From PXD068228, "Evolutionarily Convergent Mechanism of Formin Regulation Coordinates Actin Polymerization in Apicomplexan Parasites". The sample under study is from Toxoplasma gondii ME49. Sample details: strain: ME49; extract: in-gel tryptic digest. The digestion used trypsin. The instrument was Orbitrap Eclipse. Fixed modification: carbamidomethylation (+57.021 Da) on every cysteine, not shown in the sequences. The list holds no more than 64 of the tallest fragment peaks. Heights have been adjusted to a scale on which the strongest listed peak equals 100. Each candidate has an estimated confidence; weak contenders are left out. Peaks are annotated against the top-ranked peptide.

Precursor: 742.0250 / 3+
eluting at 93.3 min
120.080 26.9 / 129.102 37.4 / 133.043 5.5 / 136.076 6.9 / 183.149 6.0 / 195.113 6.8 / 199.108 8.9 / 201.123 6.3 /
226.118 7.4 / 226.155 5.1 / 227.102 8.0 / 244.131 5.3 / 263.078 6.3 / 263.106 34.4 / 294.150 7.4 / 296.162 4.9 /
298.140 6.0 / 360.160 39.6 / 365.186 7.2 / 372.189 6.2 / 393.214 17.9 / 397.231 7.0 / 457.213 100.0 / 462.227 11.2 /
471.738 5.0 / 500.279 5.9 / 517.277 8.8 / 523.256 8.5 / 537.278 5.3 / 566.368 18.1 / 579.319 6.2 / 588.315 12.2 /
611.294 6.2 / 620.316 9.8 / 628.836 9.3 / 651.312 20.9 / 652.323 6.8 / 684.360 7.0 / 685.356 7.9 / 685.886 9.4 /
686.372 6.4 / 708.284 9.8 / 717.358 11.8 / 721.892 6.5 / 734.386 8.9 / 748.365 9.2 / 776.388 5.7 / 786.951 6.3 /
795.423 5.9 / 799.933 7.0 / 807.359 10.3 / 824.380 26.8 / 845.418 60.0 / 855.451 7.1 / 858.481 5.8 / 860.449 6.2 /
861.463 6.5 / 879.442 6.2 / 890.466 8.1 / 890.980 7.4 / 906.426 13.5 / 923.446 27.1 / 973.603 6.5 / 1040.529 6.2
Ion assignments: 263.106 = y2 +PM[+15.9949]; 360.160 = y3 +P; 457.213 = y4 +P; 824.380 = b7; 923.446 = b8 +V; 199.108 = y2-CH4SO; 296.162 = y3-CH4SO; 393.214 = y4-CH4SO; 708.284 = b6-NH3; 807.359 = b7-NH3; 906.426 = b8-NH3; 517.277 = int(PPPPQ); 523.256 = int(PPQAE); 588.315 = int(PPPPQA); 651.312 = int(PPQAEQ); 120.080 = imm. F
Top hit: FGFQMNVVPPPPQAEQPPPM[+15.9949], 90%
Modified residues: oxidation on M20
Molecular formula: C102H150N24O28S2
Calculated mass: 2223.0493 Da
Explained intensity: 46%
Bonds covered: 5 of 19
Protein match: Eukaryotic porin, putative (TGME49_218280, A0A125YIH2)
Residues: 447-466
Protein's organism: Toxoplasma gondii
Residues whose order the peaks leave open: F1-V7, P9-Q16, P19-M20